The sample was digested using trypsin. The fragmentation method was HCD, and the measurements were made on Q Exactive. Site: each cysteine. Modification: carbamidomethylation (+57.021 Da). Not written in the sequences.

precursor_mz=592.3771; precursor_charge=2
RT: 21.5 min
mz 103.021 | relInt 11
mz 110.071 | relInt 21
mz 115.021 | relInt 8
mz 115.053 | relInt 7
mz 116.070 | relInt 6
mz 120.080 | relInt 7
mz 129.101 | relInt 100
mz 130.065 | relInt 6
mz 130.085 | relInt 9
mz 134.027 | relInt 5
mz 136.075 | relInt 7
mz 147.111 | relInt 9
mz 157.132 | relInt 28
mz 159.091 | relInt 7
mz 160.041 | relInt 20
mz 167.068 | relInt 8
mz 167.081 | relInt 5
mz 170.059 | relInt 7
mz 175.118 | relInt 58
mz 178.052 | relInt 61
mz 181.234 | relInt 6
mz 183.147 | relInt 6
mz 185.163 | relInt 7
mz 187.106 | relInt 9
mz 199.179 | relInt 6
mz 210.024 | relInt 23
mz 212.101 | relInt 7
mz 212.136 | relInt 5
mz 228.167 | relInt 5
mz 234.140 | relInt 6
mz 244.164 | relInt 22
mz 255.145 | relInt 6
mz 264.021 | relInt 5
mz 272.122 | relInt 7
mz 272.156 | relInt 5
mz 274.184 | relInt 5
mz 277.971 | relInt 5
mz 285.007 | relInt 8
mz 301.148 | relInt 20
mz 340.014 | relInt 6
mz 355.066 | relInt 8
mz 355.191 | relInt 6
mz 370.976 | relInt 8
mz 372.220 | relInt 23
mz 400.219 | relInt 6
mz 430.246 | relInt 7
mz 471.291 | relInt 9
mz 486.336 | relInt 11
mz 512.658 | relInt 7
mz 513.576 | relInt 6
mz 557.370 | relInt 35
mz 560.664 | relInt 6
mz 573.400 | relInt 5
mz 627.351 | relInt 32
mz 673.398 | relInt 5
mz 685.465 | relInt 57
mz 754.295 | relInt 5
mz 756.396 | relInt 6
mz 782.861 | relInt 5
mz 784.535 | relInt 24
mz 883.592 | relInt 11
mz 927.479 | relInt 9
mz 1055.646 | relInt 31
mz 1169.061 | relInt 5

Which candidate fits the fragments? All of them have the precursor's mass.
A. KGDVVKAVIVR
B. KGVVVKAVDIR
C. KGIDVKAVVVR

A
Per candidate, the matched b and y ions number 10 for A, 2 for B and 3 for C.

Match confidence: firm
Peak labels: y1 175.118, internal GDV 272.122, y2 274.184, b3 301.148, a4 372.220, b4 400.219, y4 486.336, y5 557.370, y6 685.465, y7 784.535, y8 883.592, y10 1055.646